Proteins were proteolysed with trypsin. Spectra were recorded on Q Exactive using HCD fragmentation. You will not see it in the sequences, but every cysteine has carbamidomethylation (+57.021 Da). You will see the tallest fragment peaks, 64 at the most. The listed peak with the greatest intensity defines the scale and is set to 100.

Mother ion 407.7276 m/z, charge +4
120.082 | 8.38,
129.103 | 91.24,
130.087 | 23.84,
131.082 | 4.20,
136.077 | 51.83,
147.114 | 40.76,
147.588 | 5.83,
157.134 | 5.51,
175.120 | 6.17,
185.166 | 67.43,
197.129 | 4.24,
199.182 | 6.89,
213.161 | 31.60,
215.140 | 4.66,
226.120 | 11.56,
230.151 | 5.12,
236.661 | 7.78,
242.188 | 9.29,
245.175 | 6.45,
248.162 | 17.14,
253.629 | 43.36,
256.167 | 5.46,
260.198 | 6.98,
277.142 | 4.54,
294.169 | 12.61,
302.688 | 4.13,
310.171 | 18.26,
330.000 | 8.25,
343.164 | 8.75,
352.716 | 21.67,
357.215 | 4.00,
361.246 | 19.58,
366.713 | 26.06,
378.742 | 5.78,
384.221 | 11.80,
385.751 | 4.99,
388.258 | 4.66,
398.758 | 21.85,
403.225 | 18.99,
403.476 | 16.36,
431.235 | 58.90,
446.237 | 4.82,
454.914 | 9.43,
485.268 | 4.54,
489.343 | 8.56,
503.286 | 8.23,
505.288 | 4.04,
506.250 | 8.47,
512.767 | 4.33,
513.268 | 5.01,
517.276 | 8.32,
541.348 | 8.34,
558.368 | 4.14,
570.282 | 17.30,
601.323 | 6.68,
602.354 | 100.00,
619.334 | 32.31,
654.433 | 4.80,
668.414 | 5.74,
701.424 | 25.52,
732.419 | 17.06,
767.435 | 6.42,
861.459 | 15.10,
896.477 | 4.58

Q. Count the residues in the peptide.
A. Residue count: 13.

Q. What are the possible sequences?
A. HRPDLIEYDKLTK [almost certain, 99%]

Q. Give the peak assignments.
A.
  129.103 y1-H2O
  130.087 y1-NH3
  136.077 imm(Y)
  147.114 y1
  147.588 b2++
  197.129 internal LT-H2O
  215.140 internal LT
  230.151 y2-H2O
  236.661 y4-NH3++
  242.188 internal KL
  245.175 y4++
  248.162 y2
  253.629 b4++
  277.142 b2-NH3
  294.169 b2
  302.688 y5++
  310.171 b5++
  357.215 internal DKL
  361.246 y3
  366.713 b6++
  384.221 y6++
  403.225 parent-H2O++++
  403.476 parent-NH3++++
  431.235 b7++
  489.343 y4
  505.288 y8++
  506.250 b4
  512.767 b8++
  513.268 b8++ isotope
  570.282 b9++
  601.323 b5-H2O
  619.334 b5
  732.419 b6
  767.435 y6
  861.459 b7
  896.477 y7

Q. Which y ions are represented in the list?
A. y1, y2, y3, y4, y5, y6, y7 and y8.

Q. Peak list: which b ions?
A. b2, b4, b5, b6, b7, b8 and b9.

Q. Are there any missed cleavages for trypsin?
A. Cleavage did not occur after K10; the total is 1.

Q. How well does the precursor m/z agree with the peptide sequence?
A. Calculated m/z 407.7255 implies an error of +5.1 ppm.